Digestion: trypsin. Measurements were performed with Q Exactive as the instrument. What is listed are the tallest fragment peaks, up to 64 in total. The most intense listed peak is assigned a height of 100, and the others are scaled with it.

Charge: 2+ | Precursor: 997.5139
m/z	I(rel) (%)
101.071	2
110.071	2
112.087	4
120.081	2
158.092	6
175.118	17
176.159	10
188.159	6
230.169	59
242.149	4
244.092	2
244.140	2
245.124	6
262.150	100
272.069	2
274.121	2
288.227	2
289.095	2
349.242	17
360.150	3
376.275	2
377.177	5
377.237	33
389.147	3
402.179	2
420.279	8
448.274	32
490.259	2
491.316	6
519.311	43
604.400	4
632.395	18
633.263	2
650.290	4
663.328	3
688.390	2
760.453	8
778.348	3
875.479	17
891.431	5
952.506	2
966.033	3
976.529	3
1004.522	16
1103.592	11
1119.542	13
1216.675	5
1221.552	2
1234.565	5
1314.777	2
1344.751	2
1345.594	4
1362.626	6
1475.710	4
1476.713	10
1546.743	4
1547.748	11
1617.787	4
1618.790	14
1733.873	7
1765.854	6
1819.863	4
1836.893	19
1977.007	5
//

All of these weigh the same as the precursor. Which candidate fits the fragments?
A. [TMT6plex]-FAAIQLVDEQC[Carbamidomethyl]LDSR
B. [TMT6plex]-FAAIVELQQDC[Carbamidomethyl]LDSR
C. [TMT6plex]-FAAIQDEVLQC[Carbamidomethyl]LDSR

It is C, [TMT6plex]-FAAIQDEVLQC[Carbamidomethyl]LDSR. Looking at matched b and y ions, we get 18 for A, 14 for B and 22 for C.

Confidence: confident
Peak assignments:
mz,ion
262.150,y2
230.169,tag ion
519.311,b3
377.237,b1
448.274,b2
632.395,b4
349.242,a1
875.479,b6
175.118,y1
1004.522,b7
1119.542,y9
1103.592,b8
420.279,a2
760.453,b5
245.124,y2-NH3
491.316,a3
158.092,y1-NH3
1362.626,y11
1216.675,b9
891.431,y7
1234.565,y10
377.177,y3
1475.710,y12
112.087,imm. R-NH3
242.149,IQ internal
1617.787,y14
1345.594,y11-NH3
604.400,a4
650.290,y5
1546.743,y13
778.348,y6
389.147,C[Carbamidomethyl]LD internal
360.150,y3-NH3
976.529,a7
101.071,imm. Q
244.092,QD internal
402.179,LQC[Carbamidomethyl] internal
490.259,y4
633.263,y5-NH3
244.140,y2-H2O
120.081,imm. F
274.121,C[Carbamidomethyl]L internal
289.095,QC[Carbamidomethyl] internal